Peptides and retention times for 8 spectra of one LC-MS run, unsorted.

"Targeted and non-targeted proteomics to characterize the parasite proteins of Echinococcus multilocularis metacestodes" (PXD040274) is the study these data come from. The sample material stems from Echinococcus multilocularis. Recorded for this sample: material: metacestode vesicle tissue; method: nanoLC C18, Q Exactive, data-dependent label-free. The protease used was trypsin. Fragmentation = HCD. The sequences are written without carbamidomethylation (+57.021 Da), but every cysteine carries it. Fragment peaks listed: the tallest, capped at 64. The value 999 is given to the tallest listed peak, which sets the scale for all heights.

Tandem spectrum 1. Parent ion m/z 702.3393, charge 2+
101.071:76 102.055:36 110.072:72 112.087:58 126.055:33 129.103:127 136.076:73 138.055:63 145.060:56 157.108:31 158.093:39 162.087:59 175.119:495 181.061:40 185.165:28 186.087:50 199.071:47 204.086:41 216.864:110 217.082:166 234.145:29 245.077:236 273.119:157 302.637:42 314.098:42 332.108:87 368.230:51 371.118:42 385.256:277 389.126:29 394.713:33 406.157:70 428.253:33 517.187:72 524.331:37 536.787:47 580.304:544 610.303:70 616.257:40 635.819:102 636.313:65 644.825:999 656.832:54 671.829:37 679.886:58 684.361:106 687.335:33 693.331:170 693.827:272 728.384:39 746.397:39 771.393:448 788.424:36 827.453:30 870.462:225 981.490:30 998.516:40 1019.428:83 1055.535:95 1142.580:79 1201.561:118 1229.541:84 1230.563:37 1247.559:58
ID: DESGQVSCRPIR
Match probability: 0.99
Ions assigned: 101.071: imm(Q), 102.055: imm(E), 112.087: imm(R-NH3), 145.060: int(SG), 157.108: y1-H2O, 158.093: y1-NH3, 175.119: y1, 186.087: int(GQ), 217.082: a2, 245.077: b2, 273.119: int(SGQ), 314.098: b3-H2O, 332.108: b3, 368.230: y3-NH3, 371.118: b4-H2O, 385.256: y3, 389.126: b4, 394.713: y6^2+, 517.187: b5, 524.331: y4-NH3, 536.787: y9^2+, 580.304: y10^2+, 616.257: b6, 635.819: y11-H2O^2+, 636.313: y11-NH3^2+, 644.825: y11^2+, 684.361: y5-NH3, 693.331: precursor-H2O^2+, 693.827: precursor-NH3^2+, 771.393: y6-NH3, 788.424: y6, 870.462: y7-NH3, 998.516: y8-NH3, 1019.428: b9, 1055.535: y9-NH3, 1142.580: y10-NH3
RT: 16.2 min

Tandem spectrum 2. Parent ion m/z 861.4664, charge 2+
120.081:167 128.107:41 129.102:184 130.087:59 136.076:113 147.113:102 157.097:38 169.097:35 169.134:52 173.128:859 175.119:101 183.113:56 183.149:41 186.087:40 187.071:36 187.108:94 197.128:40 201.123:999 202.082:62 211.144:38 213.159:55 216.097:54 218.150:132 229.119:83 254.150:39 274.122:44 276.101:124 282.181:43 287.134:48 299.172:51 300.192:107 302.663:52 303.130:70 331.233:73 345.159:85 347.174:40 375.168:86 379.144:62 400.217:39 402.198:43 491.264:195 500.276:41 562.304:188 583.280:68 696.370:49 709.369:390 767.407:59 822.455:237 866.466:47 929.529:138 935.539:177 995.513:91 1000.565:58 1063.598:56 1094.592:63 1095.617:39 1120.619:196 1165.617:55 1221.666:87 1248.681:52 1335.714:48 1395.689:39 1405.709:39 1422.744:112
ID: TVVSNTGQLIFACLAK
Match probability: 0.99
Ions assigned: 120.081: imm(F), 129.102: y1-H2O, 130.087: y1-NH3, 147.113: y1, 169.097: int(VS-H2O), 173.128: a2, 183.113: b2-H2O, 186.087: int(GQ), 187.108: int(VS), 201.123: b2, 202.082: int(SN), 216.097: int(NT), 218.150: y2, 274.122: int(CL), 282.181: b3-H2O, 287.134: int(TGQ), 299.172: int(GQL), 300.192: b3, 303.130: int(SNT), 331.233: y3, 345.159: int(ACL), 379.144: int(FAC), 400.217: int(VVSN), 402.198: int(VSNT), 491.264: y4, 562.304: y5, 709.369: y6, 822.455: y7, 935.539: y8, 1063.598: y9, 1120.619: y10, 1221.666: y11, 1335.714: y12, 1405.709: y13-NH3, 1422.744: y13
Further peaks fit a co-eluting peptide: EVVTEAVEVAISTGYR (2+, m/z 861.95): 175.119: y1, 229.119: b2, 583.280: y5, 696.370: y6, 767.407: y7, 995.513: y9, 1165.617: y11
RT: 41.2 min

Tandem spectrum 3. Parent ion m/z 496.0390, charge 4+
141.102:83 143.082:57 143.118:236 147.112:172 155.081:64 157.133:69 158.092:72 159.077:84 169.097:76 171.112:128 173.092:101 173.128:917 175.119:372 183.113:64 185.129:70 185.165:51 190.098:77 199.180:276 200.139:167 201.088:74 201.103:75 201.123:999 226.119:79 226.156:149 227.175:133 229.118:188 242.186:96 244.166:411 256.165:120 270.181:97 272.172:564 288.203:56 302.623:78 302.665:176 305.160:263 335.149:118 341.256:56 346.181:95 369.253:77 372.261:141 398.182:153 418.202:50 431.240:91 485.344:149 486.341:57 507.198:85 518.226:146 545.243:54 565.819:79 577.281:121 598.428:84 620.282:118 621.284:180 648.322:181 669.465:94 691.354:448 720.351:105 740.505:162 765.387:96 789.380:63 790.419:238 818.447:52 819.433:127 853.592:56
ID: VEAAKEENKELAALIKPK
Match probability: 0.99
Ions assigned: 147.112: y1, 201.123: a2, 226.156: y2-H2O, 229.118: b2, 244.166: y2, 256.165: int(LAA), 369.253: int(LAAL), 372.261: y3, 485.344: y4, 598.428: y5, 648.322: b12-NH3^2+, 669.465: y6, 740.505: y7, 853.592: y8
RT: 25.4 min

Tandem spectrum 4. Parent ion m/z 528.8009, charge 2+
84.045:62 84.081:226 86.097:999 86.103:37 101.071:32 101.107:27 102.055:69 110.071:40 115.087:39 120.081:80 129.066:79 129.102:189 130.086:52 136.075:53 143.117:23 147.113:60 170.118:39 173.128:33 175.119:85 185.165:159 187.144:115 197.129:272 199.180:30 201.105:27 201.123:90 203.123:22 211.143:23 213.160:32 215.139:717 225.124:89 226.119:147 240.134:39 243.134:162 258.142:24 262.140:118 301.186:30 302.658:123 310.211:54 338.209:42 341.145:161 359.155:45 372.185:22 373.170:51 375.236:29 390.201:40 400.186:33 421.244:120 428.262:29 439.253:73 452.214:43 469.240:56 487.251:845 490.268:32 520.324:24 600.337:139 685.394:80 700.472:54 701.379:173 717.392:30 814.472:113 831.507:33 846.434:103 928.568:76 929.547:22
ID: EIITLPQDK
Match probability: 0.99
Ions assigned: 84.045: imm(E-H2O), 84.081: imm(K-NH3), 86.097: imm(L/I), 101.071: imm(Q), 101.107: imm(K), 102.055: a1, 129.102: y1-H2O, 130.086: y1-NH3, 147.113: y1, 211.143: int(LP), 215.139: a2, 225.124: b2-H2O, 226.119: int(PQ), 243.134: b2, 262.140: y2, 338.209: b3-H2O, 341.145: int(PQD), 372.185: y3-H2O, 373.170: y3-NH3, 390.201: y3, 439.253: b4-H2O, 469.240: y4-H2O, 487.251: y4, 600.337: y5, 701.379: y6, 814.472: y7
RT: 26.7 min

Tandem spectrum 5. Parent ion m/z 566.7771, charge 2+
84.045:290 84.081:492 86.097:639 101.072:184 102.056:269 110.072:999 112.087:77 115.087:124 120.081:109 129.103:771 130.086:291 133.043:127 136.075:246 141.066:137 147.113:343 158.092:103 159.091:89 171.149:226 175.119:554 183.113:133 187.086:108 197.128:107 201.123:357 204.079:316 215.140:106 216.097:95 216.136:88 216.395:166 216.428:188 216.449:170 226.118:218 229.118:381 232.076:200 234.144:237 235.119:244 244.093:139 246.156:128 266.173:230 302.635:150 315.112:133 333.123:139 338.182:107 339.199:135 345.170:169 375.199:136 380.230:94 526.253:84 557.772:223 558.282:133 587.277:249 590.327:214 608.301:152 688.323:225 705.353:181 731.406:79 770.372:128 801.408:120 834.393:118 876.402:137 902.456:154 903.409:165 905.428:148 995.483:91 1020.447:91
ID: HPQLMYESK
Match probability: 0.99
Ions assigned: 84.045: imm(E-H2O), 84.081: imm(K-NH3), 86.097: imm(L/I), 101.072: imm(Q), 102.056: imm(E), 110.072: imm(H), 129.103: y1-H2O, 130.086: y1-NH3, 136.075: imm(Y), 147.113: y1, 216.136: y2-H2O, 234.144: y2, 235.119: b2, 345.170: b3-H2O, 526.253: y4, 557.772: precursor-H2O^2+, 770.372: b6, 995.483: y8
Further peaks fit a co-eluting peptide: CATITPDEAR (2+, m/z 567.27): 175.119: y1, 232.076: b2, 246.156: y2, 333.123: b3, 375.199: y3, 587.277: y5, 688.323: y6, 801.408: y7, 902.456: y8
RT: 17.9 min

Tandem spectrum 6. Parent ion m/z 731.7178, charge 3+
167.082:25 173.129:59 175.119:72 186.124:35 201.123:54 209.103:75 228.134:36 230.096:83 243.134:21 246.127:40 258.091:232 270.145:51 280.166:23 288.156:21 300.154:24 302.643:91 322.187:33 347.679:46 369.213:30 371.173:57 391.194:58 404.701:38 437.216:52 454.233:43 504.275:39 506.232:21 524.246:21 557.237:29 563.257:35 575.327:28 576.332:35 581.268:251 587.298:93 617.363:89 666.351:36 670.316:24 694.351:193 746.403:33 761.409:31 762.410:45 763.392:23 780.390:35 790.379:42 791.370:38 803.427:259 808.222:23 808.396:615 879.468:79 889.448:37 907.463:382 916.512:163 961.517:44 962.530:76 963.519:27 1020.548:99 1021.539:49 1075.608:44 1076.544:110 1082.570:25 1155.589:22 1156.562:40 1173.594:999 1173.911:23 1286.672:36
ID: HALDSGLNVIPCIGELLSER
Match probability: 0.99
Ions assigned: 173.129: int(LS-CO), 175.119: y1, 201.123: int(LS), 209.103: b2, 228.134: int(LN), 230.096: int(PC-CO), 243.134: int(EL), 258.091: int(PC), 300.154: int(ALD), 322.187: b3, 347.679: b7^2+, 371.173: int(IPC), 391.194: y3, 404.701: b8^2+, 437.216: b4, 454.233: b9^2+, 504.275: y4, 506.232: b5-H2O, 524.246: b5, 557.237: int(PCIGE), 563.257: b6-H2O, 581.268: b6, 587.298: y10^2+, 617.363: y5, 694.351: b7, 746.403: y6, 790.379: b8-H2O, 791.370: b8-NH3, 803.427: y7, 808.396: b8, 879.468: a9, 889.448: b9-H2O, 907.463: b9, 916.512: y8, 1020.548: b10, 1076.544: y9, 1155.589: y10-H2O, 1156.562: y10-NH3, 1173.594: y10, 1286.672: y11
RT: 46.8 min

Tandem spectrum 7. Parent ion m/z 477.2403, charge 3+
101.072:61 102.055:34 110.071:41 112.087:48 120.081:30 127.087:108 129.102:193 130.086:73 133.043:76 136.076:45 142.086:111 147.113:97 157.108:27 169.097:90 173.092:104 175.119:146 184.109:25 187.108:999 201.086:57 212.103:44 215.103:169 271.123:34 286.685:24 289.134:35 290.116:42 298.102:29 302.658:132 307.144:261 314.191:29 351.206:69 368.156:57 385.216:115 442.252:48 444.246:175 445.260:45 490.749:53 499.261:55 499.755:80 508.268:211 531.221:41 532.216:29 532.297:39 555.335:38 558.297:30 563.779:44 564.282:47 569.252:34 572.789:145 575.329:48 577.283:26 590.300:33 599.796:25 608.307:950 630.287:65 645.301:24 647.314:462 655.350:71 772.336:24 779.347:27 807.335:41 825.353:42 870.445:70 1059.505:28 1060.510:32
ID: DVAEQGEELQRR
Match probability: 0.99
Ions assigned: 101.072: imm(Q), 102.055: imm(E), 112.087: imm(R-NH3), 157.108: y1-H2O, 173.092: int(AE-CO), 175.119: y1, 187.108: a2, 201.086: int(AE), 215.103: b2, 286.685: y4^2+, 314.191: y2-NH3, 351.206: y5^2+, 442.252: y3-NH3, 499.261: y8-H2O^2+, 499.755: y8-NH3^2+, 508.268: y8^2+, 555.335: y4-NH3, 563.779: y9-H2O^2+, 564.282: y9-H2O^2+ isotope, 572.789: y9^2+, 599.796: y10-NH3^2+, 608.307: y10^2+, 870.445: y7-NH3
RT: 17.9 min

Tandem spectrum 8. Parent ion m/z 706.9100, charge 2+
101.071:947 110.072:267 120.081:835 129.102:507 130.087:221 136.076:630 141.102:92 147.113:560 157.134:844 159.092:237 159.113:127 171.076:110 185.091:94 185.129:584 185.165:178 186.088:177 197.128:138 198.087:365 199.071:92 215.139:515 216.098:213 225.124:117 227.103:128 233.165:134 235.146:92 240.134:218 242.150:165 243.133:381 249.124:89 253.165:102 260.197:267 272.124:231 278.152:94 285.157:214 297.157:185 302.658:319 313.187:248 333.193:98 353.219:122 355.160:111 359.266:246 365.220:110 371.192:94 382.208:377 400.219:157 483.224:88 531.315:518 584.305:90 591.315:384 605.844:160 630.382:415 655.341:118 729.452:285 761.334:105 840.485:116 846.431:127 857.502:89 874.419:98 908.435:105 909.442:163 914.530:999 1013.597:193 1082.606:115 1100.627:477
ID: ALQSVGQVVGDVLK
Match probability: 0.99
Ions assigned: 101.071: imm(Q), 129.102: y1-H2O, 130.087: y1-NH3, 147.113: y1, 157.134: a2, 185.129: b2, 186.088: int(GQ), 198.087: int(QS-H2O), 216.098: int(QS), 242.150: int(LQ), 260.197: y2, 272.124: int(VGD), 285.157: int(VGQ), 313.187: b3, 359.266: y3, 371.192: int(VVGD), 382.208: b4-H2O, 400.219: b4, 531.315: y5, 605.844: y12-H2O^2+, 630.382: y6, 729.452: y7, 840.485: y8-NH3, 857.502: y8, 914.530: y9, 1013.597: y10, 1100.627: y11
RT: 38.2 min